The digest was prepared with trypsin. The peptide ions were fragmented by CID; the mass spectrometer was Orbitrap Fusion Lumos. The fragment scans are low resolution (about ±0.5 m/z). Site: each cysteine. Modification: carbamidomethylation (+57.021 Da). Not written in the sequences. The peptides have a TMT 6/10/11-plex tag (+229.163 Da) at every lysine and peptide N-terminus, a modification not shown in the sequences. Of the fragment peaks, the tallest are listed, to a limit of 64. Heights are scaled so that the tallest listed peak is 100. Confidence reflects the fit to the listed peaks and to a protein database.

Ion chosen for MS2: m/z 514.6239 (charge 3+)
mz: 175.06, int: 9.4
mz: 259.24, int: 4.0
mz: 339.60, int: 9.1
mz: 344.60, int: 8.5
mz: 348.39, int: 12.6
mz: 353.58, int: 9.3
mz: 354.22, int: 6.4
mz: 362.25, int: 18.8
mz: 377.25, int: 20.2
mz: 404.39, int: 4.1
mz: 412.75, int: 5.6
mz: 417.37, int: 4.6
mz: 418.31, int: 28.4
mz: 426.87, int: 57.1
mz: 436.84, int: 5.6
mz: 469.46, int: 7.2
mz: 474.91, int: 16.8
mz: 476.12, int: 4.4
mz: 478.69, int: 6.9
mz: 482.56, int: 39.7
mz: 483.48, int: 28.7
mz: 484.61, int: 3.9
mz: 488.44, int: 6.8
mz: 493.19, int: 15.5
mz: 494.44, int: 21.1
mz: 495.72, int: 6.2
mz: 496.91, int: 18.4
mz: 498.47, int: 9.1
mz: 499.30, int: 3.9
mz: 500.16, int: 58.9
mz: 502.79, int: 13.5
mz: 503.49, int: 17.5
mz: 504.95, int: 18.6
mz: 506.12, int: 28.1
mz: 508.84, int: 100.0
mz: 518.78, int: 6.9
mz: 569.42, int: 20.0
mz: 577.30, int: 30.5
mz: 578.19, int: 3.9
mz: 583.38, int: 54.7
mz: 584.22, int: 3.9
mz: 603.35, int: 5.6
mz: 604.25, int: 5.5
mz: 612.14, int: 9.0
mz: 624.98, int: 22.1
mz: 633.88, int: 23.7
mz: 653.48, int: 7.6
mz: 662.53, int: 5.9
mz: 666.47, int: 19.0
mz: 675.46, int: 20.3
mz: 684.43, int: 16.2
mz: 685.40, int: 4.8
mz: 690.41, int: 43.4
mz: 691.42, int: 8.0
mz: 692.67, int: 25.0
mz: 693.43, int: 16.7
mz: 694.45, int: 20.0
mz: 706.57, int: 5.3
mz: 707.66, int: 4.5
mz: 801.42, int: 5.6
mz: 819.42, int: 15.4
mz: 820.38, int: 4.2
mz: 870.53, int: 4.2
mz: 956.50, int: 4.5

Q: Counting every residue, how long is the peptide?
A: Number of residues: 11.

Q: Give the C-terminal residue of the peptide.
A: Arginine, written R.

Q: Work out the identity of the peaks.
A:
y1	175.06
y3	377.25
y4	506.12
y5	577.30
y6	690.41
y7	819.42
y8	956.50
y8 2+	478.69
b4 2+	362.25
b5 2+	426.87
b7 2+	518.78
b8 2+	583.38
b9 2+	633.88
b10 2+	684.43
y2-NH3	259.24
y7-H2O	801.42
b3-NH3	569.42
b9-H2O 2+	624.98
b10-H2O 2+	675.46
p-H2O 3+	508.84
y5 M+1	578.19
y6 M+1	691.42
y7 M+1	820.38

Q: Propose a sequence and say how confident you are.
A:
1) RLSHELAETTR: firm, 99%

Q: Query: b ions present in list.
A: b4, b5, b7, b8, b9 and b10.

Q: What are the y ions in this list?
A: y1, y3, y4, y5, y6, y7 and y8.

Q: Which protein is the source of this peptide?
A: Protein bicaudal D homolog 2 (BICD2, Q8TD16), residues 28 to 38.

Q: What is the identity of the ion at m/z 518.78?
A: m/z 518.78: b7 2+, the first 7 residues (RLSHELA), charge 2+.